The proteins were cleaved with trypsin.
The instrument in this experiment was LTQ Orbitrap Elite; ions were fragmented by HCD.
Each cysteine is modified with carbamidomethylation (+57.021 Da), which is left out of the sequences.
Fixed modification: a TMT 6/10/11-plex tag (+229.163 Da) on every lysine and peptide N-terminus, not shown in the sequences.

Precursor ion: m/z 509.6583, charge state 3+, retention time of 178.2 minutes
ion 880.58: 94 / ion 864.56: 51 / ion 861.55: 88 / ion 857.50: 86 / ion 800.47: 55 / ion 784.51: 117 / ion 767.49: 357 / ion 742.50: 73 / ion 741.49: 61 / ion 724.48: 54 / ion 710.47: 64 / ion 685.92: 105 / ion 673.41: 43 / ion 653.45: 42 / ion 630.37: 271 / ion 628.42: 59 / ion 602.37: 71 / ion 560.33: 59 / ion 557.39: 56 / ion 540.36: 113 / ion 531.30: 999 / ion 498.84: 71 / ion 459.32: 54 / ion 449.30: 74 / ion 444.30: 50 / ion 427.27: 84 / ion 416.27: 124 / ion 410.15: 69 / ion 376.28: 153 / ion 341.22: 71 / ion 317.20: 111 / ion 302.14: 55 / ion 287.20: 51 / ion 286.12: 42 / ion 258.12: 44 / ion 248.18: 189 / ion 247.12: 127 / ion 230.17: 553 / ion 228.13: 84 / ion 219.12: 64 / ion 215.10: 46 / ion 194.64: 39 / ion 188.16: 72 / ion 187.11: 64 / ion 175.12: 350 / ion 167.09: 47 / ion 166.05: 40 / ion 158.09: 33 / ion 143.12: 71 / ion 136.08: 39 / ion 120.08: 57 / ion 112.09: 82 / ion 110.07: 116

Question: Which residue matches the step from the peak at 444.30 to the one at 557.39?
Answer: Subtraction gives 113.09, which matches the residue mass of leucine or isoleucine (L/I) (113.08).

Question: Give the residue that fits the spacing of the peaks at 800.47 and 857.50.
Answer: A residue mass of 57.02, that of glycine (G), matches the observed gap of 57.03.

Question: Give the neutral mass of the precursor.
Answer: 1525.953 Da. Working: subtract the proton mass 1.00728 from the m/z, then multiply by 3.

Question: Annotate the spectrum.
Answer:
Imm-R-NH3 112.09
y1-NH3 158.09
y1 175.12
int. VD-CO 187.11
int. VD 215.10
int. LGG 228.13
whole tag 230.17
b1 317.20
int. LGGL 341.22
b2 416.27
y3 444.30
y8^2 449.30
y9^2 498.84
b3 531.30
y4-NH3 540.36
y4 557.39
a4 602.37
b4 630.37
y5-NH3 653.45
y6-NH3 710.47
y7-NH3 767.49
y7 784.51
b6 800.47
b7 857.50
y8-NH3 880.58

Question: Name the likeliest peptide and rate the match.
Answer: SVDVLGGLLLRR (confidence 99%)

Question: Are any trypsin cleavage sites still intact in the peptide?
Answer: 1 in total, after R11.